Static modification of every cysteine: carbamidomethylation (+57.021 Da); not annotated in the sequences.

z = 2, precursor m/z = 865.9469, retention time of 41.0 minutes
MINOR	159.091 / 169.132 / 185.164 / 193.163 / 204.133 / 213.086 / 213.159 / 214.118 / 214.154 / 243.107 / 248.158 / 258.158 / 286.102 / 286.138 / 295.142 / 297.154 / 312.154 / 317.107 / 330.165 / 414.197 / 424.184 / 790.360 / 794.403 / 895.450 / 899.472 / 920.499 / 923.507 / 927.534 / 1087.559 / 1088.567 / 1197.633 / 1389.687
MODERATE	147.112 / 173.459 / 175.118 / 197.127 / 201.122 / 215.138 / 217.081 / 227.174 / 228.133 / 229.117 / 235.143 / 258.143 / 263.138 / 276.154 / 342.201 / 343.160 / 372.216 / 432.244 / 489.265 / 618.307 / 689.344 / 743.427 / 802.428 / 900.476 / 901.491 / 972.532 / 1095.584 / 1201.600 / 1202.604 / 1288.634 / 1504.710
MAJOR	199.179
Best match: LIDTADNSVLAEGGVEK [0.99]
Calculated monoisotopic mass: 1729.8734 Da
Share of listed intensity explained: 58%
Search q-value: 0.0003
Precursor neutral mass: 1729.879 Da
Stretches of unproven order: A5-S8, G14-V15
Assigned peaks:
147.112 y_1
185.164 internal-VL-CO
199.179 a_2
201.122 internal-ID-CO
213.159 internal-VL
214.118 internal-GGV
217.081 internal-DT
227.174 b_2
229.117 internal-ID
258.143 y_2-H2O
276.154 y_2
286.138 internal-GVE
312.154 internal-IDT-H2O
317.107 internal-DNS
330.165 internal-IDT
342.201 b_3
343.160 internal-EGGV
432.244 y_4
489.265 y_5
618.307 y_6
689.344 y_7
802.428 y_8
901.491 y_9
1288.634 y_13
1389.687 y_14
1504.710 y_15

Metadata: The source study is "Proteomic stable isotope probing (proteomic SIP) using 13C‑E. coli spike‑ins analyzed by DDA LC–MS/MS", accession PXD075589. enzyme=trypsin. Peptides were fragmented with HCD and the spectra were recorded on Orbitrap Fusion.